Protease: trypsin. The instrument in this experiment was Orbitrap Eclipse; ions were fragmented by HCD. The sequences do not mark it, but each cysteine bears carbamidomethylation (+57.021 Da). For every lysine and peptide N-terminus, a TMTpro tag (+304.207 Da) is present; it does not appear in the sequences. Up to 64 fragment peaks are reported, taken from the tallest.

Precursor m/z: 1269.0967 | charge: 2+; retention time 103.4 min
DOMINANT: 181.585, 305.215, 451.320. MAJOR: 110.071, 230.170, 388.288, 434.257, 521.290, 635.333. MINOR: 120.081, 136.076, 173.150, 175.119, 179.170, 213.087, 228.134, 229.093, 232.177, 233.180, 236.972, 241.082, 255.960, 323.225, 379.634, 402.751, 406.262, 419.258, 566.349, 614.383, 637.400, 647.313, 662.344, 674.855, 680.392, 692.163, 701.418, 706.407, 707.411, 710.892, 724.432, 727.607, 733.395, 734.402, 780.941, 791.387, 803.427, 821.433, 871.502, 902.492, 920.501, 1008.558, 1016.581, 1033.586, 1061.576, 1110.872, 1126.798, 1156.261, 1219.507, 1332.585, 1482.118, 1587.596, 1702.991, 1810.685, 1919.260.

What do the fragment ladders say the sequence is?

The 2+ precursor ion, m/z 1269.0967, has neutral mass 2536.179 Da.

In the y series, reading runs from the C-terminus and begins at water plus a proton (19.018):
y1 451.320: +432.302 = K(+304.21)
y2 637.400: +186.080 = W
y3 724.432: +87.032 = S
y4 871.502: +147.070 = F
y5 1008.558: +137.056 = H
Interval from the last y ion to the full peptide (MH+): 1528.63 = a stretch that the mass alone does not identify

b-ion series, N-terminus onward, starting at 1.007 (a proton):
b1 434.257: +433.250 = E with the terminal +304.21
b3 662.344: +228.087 = maybe M + P, or N + N; order not shown
b4 791.387: +129.043 = E

Given the precursor mass, the b ion at 791.387 and the y ion at 1008.558 break bonds that are 738.25 apart: a stretch that the mass alone does not identify

Together the steps give E[228.087 Da]E[738.25 Da]HFSWK, with each open stretch written as its mass.

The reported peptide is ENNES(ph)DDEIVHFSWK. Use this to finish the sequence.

228.087: NN, 228.086 by calculation
738.25: S(ph)DDEIV, 738.247 by calculation
Peptide mass: 2536.177 Da (calculated).

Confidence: firm, 99%
Interpreted peaks:
  451.320 y1
  305.215 intact tag
  434.257 b1
  110.071 imm H
  1008.558 y5
  724.432 y3
  406.262 a1
  871.502 y4
  707.411 y3-NH3
  791.387 b4
  637.400 y2
  1332.585 b9-H3PO4
  1219.507 b8-H3PO4
  662.344 b3
  120.081 imm F